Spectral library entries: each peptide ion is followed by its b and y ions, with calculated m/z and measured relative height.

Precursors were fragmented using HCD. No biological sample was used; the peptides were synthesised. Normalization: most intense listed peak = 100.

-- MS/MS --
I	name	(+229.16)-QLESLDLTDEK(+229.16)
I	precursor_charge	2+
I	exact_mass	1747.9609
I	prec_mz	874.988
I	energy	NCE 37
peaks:
• 358.229 (100.0%) = b(1)
• 376.276 (45.0%) = y(1)
• 471.313 (40.0%) = b(2)
• 505.318 (91.0%) = y(2)
• 600.355 (54.0%) = b(3)
• 620.345 (21.0%) = y(3)
• 687.387 (34.0%) = b(4)
• 721.393 (23.0%) = y(4)
• 800.472 (13.0%) = b(5)
• 834.477 (41.0%) = y(5)
• 915.498 (71.0%) = b(6)
• 949.504 (19.0%) = y(6)
• 1028.583 (14.0%) = b(7)
• 1062.588 (8.0%) = y(7)
• 1129.630 (6.0%) = b(8)
• 1149.620 (17.0%) = y(8)
• 1244.657 (21.0%) = b(9)
• 1278.663 (11.0%) = y(9)
• 1373.700 (6.0%) = b(10)
• 1391.747 (14.0%) = y(10)

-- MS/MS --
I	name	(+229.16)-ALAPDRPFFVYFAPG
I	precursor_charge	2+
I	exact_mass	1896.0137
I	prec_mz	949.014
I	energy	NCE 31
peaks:
• 173.092 (48.0%) = y(2)
• 244.129 (11.0%) = y(3)
• 301.207 (10.0%) = b(1)
• 414.291 (10.0%) = b(2)
• 485.328 (13.0%) = b(3)
• 549.319 (1.0%) = b(8)(2+)
• 622.853 (3.0%) = b(9)(2+)
• 672.387 (11.0%) = b(10)(2+)
• 697.408 (8.0%) = b(5)
• 753.919 (33.0%) = b(11)(2+)
• 827.453 (64.0%) = b(12)(2+)
• 853.509 (2.0%) = b(6)
• 862.972 (100.0%) = b(13)(2+)
• 911.498 (2.0%) = b(14)(2+)
• 1200.620 (5.0%) = y(10)
• 1244.699 (1.0%) = b(9)
• 1343.767 (3.0%) = b(10)
• 1412.700 (5.0%) = y(12)
• 1483.737 (3.0%) = y(13)
• 1506.831 (3.0%) = b(11)
• 1596.821 (2.0%) = y(14)
• 1653.899 (3.0%) = b(12)
• 1724.936 (6.0%) = b(13)

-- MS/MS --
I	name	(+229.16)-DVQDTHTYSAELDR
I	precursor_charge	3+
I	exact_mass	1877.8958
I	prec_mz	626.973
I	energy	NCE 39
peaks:
• 175.119 (63.0%) = y(1)
• 290.146 (4.0%) = y(2)
• 345.197 (30.0%) = b(1)
• 403.230 (16.0%) = y(3)
• 444.266 (26.0%) = b(2)
• 463.232 (15.0%) = b(6)(2+)
• 513.756 (11.0%) = b(7)(2+)
• 532.273 (5.0%) = y(4)
• 546.259 (3.0%) = y(9)(2+)
• 572.324 (20.0%) = b(3)
• 595.288 (1.0%) = b(8)(2+)
• 596.783 (1.0%) = y(10)(2+)
• 603.310 (11.0%) = y(5)
• 638.804 (2.0%) = b(9)(2+)
• 674.323 (1.0%) = b(10)(2+)
• 687.351 (100.0%) = b(4)
• 690.342 (32.0%) = y(6)
• 738.844 (1.0%) = b(11)(2+)
• 788.399 (36.0%) = b(5)
• 853.405 (34.0%) = y(7)
• 925.458 (1.0%) = b(6)
• 954.453 (34.0%) = y(8)
• 1091.512 (3.0%) = y(9)

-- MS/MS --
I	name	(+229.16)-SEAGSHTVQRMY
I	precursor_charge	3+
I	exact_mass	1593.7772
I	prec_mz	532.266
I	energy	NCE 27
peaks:
• 182.081 (8.0%) = y(1)
• 399.701 (40.0%) = b(6)(2+)
• 446.245 (20.0%) = b(2)
• 450.225 (44.0%) = b(7)(2+)
• 467.732 (16.0%) = y(7)(2+)
• 469.223 (8.0%) = y(3)
• 499.759 (4.0%) = b(8)(2+)
• 511.248 (12.0%) = y(8)(2+)
• 517.282 (8.0%) = b(3)
• 574.303 (28.0%) = b(4)
• 597.281 (40.0%) = y(4)
• 639.798 (20.0%) = y(11)(2+)
• 661.335 (80.0%) = b(5)
• 696.350 (60.0%) = y(5)
• 797.397 (100.0%) = y(6)
• 798.394 (80.0%) = b(6)
• 934.456 (8.0%) = y(7)

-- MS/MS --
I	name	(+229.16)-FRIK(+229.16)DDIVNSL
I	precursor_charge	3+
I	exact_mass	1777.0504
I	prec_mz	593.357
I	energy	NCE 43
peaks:
• 132.102 (17.6%) = y(1)
• 219.134 (20.6%) = y(2)
• 267.173 (4.4%) = b(2)(2+)
• 377.239 (2.9%) = b(1)
• 502.344 (2.9%) = b(4)(2+)
• 533.340 (1.5%) = b(2)
• 559.858 (20.6%) = b(5)(2+)
• 617.371 (100.0%) = b(6)(2+)
• 673.913 (13.2%) = b(7)(2+)
• 701.417 (4.4%) = y(10)(2+)
• 723.448 (5.9%) = b(8)(2+)
• 780.469 (8.8%) = b(9)(2+)
• 1233.736 (1.5%) = b(6)

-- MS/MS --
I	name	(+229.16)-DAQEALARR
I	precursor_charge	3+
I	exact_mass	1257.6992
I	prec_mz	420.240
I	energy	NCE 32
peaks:
• 166.114 (2.0%) = y(2)(2+)
• 175.119 (83.0%) = y(1)
• 201.632 (5.0%) = y(3)(2+)
• 258.174 (10.0%) = y(4)(2+)
• 293.693 (83.0%) = y(5)(2+)
• 331.220 (4.0%) = y(2)
• 345.197 (40.0%) = b(1)
• 358.214 (6.0%) = y(6)(2+)
• 402.257 (22.0%) = y(3)
• 416.234 (77.0%) = b(2)
• 422.243 (6.0%) = y(7)(2+)
• 457.762 (67.0%) = y(8)(2+)
• 515.341 (17.0%) = y(4)
• 542.801 (23.0%) = b(8)(2+)
• 544.293 (100.0%) = b(3)
• 586.378 (12.0%) = y(5)
• 673.335 (72.0%) = b(4)
• 715.421 (4.0%) = y(6)
• 744.373 (26.0%) = b(5)
• 857.457 (5.0%) = b(6)
• 928.494 (4.0%) = b(7)

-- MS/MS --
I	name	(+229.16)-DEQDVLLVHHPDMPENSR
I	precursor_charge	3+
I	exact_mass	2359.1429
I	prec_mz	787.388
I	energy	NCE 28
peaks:
• 175.119 (3.0%) = y(1)
• 262.151 (2.0%) = y(2)
• 345.197 (3.0%) = b(1)
• 376.194 (5.0%) = y(3)
• 473.208 (3.0%) = y(8)(2+)
• 541.738 (21.0%) = y(9)(2+)
• 602.289 (7.0%) = y(5)
• 610.267 (12.0%) = y(10)(2+)
• 639.848 (49.0%) = b(9)(2+)
• 659.802 (2.0%) = y(11)(2+)
• 708.378 (42.0%) = b(10)(2+)
• 717.325 (15.0%) = b(4)
• 733.330 (30.0%) = y(6)
• 814.418 (11.0%) = b(12)(2+)
• 816.394 (16.0%) = b(5)
• 822.420 (6.0%) = y(14)(2+)
• 848.357 (4.0%) = y(7)
• 879.933 (4.0%) = y(15)(2+)
• 929.478 (24.0%) = b(6)
• 945.409 (100.0%) = y(8)
• 1042.562 (28.0%) = b(7)
• 1082.468 (18.0%) = y(9)
• 1141.630 (37.0%) = b(8)
• 1219.527 (11.0%) = y(10)
• 1278.689 (11.0%) = b(9)
• 1318.596 (3.0%) = y(11)

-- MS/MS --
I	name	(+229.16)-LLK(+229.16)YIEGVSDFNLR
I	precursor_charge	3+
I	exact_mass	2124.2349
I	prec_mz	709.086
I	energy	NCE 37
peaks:
• 175.119 (41.0%) = y(1)
• 288.203 (7.0%) = y(2)
• 343.254 (33.0%) = b(1)
• 402.246 (4.0%) = y(3)
• 407.302 (35.0%) = b(3)(2+)
• 456.338 (17.0%) = b(2)
• 488.833 (55.0%) = b(4)(2+)
• 545.375 (44.0%) = b(5)(2+)
• 549.314 (93.0%) = y(4)
• 609.897 (49.0%) = b(6)(2+)
• 638.407 (41.0%) = b(7)(2+)
• 664.341 (5.0%) = y(5)
• 687.942 (23.0%) = b(8)(2+)
• 731.458 (12.0%) = b(9)(2+)
• 751.373 (17.0%) = y(6)
• 788.971 (100.0%) = b(10)(2+)
• 813.596 (3.0%) = b(3)
• 835.459 (17.0%) = y(12)(2+)
• 850.442 (5.0%) = y(7)
• 862.505 (12.0%) = b(11)(2+)
• 892.001 (28.0%) = y(13)(2+)
• 907.463 (40.0%) = y(8)
• 919.527 (22.0%) = b(12)(2+)
• 976.069 (11.0%) = b(13)(2+)
• 1036.506 (36.0%) = y(9)
• 1089.744 (2.0%) = b(5)
• 1149.590 (15.0%) = y(10)
• 1218.786 (3.0%) = b(6)
• 1312.653 (15.0%) = y(11)

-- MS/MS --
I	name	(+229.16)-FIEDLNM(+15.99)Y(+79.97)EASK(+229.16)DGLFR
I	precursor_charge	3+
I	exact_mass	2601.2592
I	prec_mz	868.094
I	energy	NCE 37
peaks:
• 175.119 (32.0%) = y(1)
• 322.187 (8.0%) = y(2)
• 377.239 (40.0%) = b(1)
• 435.271 (2.0%) = y(3)
• 482.793 (9.0%) = y(6)(2+)
• 490.323 (20.0%) = b(2)
• 492.293 (100.0%) = y(4)
• 526.309 (8.0%) = y(7)(2+)
• 561.827 (16.0%) = y(8)(2+)
• 607.320 (10.0%) = y(5)
• 619.365 (18.0%) = b(3)
• 626.348 (4.0%) = y(9)(2+)
• 734.392 (63.0%) = b(4)
• 747.863 (3.0%) = y(10)(2+)
• 934.944 (4.0%) = y(13)(2+)
• 961.519 (16.0%) = b(6)
• 1051.610 (4.0%) = y(7)
• 1055.994 (5.0%) = b(13)(2+)
• 1108.555 (2.0%) = b(7)
• 1122.647 (5.0%) = y(8)
• 1214.581 (4.0%) = b(16)(2+)
• 1251.689 (4.0%) = y(9)
• 1494.719 (2.0%) = y(10)
• 1551.664 (2.0%) = b(10)

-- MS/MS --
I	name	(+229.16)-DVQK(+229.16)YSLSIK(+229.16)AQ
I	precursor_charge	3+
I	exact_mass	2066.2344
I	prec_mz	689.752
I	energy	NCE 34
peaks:
• 147.076 (13.0%) = y(1)
• 218.114 (6.0%) = y(2)
• 345.197 (100.0%) = b(1)
• 444.266 (32.0%) = b(2)
• 465.295 (54.0%) = b(4)(2+)
• 546.826 (49.0%) = b(5)(2+)
• 572.324 (23.0%) = b(3)
• 575.371 (42.0%) = y(3)
• 590.342 (72.0%) = b(6)(2+)
• 646.884 (41.0%) = b(7)(2+)
• 688.456 (16.0%) = y(4)
• 746.942 (17.0%) = b(9)(2+)
• 748.466 (12.0%) = y(9)(2+)
• 775.488 (35.0%) = y(5)
• 812.495 (12.0%) = y(10)(2+)
• 862.030 (24.0%) = y(11)(2+)
• 888.572 (13.0%) = y(6)
• 925.571 (2.0%) = b(10)(2+)
• 929.582 (3.0%) = b(4)
• 961.090 (2.0%) = b(11)(2+)
• 975.604 (18.0%) = y(7)
• 1092.645 (3.0%) = b(5)
• 1138.667 (13.0%) = y(8)
• 1179.677 (3.0%) = b(6)
• 1292.761 (2.0%) = b(7)

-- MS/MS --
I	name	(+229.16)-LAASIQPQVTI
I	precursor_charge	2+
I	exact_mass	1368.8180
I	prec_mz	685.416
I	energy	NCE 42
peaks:
• 132.102 (3.0%) = y(1)
• 233.150 (11.0%) = y(2)
• 343.254 (18.0%) = b(1)
• 414.291 (23.0%) = b(2)
• 485.328 (34.0%) = b(3)
• 557.329 (1.0%) = y(5)
• 572.361 (100.0%) = b(4)
• 685.445 (43.0%) = b(5)
• 813.503 (51.0%) = b(6)
• 1038.615 (2.0%) = b(8)

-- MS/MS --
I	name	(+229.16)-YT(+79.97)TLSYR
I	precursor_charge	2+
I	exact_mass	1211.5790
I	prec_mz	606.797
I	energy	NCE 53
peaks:
• 175.119 (100.0%) = y(1)
• 338.182 (16.0%) = y(2)
• 393.234 (41.0%) = b(1)
• 425.214 (12.0%) = y(3)
• 538.298 (10.0%) = y(4)
• 639.346 (6.0%) = y(5)